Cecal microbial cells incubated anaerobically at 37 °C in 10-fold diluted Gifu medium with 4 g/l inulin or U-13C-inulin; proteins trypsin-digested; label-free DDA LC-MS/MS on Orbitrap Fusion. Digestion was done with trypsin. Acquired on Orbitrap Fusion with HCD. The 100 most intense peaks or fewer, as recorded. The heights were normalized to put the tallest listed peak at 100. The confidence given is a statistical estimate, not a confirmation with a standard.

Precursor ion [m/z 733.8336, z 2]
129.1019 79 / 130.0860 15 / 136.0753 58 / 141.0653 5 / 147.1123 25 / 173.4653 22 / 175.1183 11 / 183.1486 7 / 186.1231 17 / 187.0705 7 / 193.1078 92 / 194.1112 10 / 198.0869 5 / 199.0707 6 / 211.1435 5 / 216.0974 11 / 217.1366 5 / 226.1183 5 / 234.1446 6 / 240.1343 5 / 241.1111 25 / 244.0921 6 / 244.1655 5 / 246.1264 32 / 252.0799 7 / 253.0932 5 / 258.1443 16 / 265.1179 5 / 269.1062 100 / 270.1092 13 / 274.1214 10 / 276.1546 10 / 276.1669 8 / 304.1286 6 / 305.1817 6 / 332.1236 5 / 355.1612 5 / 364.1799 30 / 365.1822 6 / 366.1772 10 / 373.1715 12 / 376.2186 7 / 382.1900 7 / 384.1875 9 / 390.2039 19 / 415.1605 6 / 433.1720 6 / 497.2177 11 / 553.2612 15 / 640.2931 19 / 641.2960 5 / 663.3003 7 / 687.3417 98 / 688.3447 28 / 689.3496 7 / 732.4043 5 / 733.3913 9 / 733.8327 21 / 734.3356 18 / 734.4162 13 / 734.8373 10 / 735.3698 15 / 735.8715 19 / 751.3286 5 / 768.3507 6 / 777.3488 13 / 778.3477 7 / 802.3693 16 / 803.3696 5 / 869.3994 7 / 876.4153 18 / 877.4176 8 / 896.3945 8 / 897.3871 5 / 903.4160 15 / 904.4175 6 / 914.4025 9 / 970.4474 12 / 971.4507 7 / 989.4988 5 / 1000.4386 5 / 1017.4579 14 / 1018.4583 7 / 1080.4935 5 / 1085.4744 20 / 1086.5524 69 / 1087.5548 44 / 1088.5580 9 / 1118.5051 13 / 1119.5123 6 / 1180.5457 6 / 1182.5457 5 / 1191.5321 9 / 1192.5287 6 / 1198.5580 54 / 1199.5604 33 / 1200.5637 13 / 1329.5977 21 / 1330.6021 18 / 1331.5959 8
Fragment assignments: 129.1019: y1-H2O; 130.0860: y1-NH3; 136.0753: Y immonium; 147.1123: y1; 241.1111: a2; 258.1443: y2-H2O; 269.1062: b2; 270.1092: b2 M+1; 276.1546: y2; 364.1799: b3-H2O; 365.1822: b3-H2O M+1; 373.1715: y3-NH3; 382.1900: b3; 497.2177: b4; 553.2612: y4; 640.2931: y5; 641.2960: y5 M+1; 733.8327: precursor^2; 734.3356: precursor^2 M+1; 734.8373: precursor^2 M+2; 751.3286: y6-NH3; 768.3507: y6; 869.3994: y7; 896.3945: b8-H2O; 914.4025: b8; 970.4474: y8; 971.4507: y8 M+1; 1085.4744: y9; 1180.5457: y10-H2O; 1198.5580: y10; 1199.5604: y10 M+1; 1200.5637: y10 M+2; 1329.5977: y11; 1330.6021: y11 M+1; 1331.5959: y11 M+2
Proposed sequence: HMLDTTQSYNEK
P(correct): 99%
Molecular formula: C61H95N17O23S | Calculated monoisotopic mass: 1465.6507 Da | Precursor error: +1.3 ppm | Explained intensity: 45%